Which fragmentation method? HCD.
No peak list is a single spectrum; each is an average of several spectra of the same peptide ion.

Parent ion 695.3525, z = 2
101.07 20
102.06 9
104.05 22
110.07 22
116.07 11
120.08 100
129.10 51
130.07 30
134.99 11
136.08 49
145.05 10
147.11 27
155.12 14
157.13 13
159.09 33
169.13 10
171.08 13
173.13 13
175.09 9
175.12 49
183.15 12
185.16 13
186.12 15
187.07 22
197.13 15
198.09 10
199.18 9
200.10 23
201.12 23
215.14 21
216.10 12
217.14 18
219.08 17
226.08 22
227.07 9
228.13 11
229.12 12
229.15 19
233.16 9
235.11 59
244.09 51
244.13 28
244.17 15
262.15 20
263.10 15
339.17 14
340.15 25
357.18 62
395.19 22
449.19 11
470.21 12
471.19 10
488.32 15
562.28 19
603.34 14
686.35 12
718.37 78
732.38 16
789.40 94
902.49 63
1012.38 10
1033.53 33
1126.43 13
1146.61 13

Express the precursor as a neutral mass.
Multiplying (m/z − 1.00728) by 2 gives a neutral mass of 1388.690 Da.

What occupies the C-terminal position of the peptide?
R = arginine.

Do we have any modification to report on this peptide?
None to report.

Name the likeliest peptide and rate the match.
QDLMLAGVICGNR
Confidence: 0.99
Could also be: -

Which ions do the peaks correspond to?
101.07: a1
104.05: imm(M)
175.12: y1
201.12: int. DL-CO
216.10: a2
226.08: b2-H2O
227.07: b2-NH3
228.13: int. AGV
229.12: int. DL
244.09: b2
339.17: b3-H2O
340.15: b3-NH3
357.18: b3
449.19: y4
470.21: b4-H2O
471.19: b4-NH3
562.28: y5
686.35: parent-H2O^2+
718.37: y7
789.40: y8
902.49: y9
1033.53: y10
1146.61: y11

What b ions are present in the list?
b2 and b3.

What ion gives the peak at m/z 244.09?
m/z 244.09 is identified as b2, representing the first 2 residues (QD), charge 1+.

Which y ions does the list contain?
y1, y4, y5, y7, y8, y9, y10 and y11.

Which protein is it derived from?
Phenylalanine--tRNA ligase beta subunit (pheT, P07395), residues 588 to 600.